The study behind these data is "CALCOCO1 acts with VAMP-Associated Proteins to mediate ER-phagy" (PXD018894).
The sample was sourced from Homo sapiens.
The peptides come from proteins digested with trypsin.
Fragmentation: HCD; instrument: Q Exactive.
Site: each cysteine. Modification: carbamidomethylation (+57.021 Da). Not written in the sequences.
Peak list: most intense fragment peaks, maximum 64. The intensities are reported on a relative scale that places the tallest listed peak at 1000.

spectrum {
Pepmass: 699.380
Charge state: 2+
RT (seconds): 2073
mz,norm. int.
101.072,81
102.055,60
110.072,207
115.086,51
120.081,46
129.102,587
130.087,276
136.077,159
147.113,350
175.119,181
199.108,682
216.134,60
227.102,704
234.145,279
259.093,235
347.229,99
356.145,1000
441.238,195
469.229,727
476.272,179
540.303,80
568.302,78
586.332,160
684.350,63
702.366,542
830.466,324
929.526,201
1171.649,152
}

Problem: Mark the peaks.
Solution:
mz,ion
147.113,y1
234.145,y2
347.229,y3
476.272,y4
702.366,y6
830.466,y7
929.526,y8
1171.649,y10
586.332,y10++
227.102,b2
356.145,b3
469.229,b4
568.302,b5
129.102,y1-H2O
130.087,y1-NH3
216.134,y2-H2O
199.108,a2
441.238,a4
540.303,a5
259.093,int. EE
102.055,imm. E

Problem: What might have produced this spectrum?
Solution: {"PEELVKPEELSK": "99%"}

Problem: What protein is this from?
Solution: Pre-mRNA-processing factor 19 (PRPF19, Q9UMS4), residues 195 to 206.

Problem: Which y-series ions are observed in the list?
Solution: y1, y2, y3, y4, y6, y7, y8 and y10.

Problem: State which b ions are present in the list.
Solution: b2, b3, b4 and b5.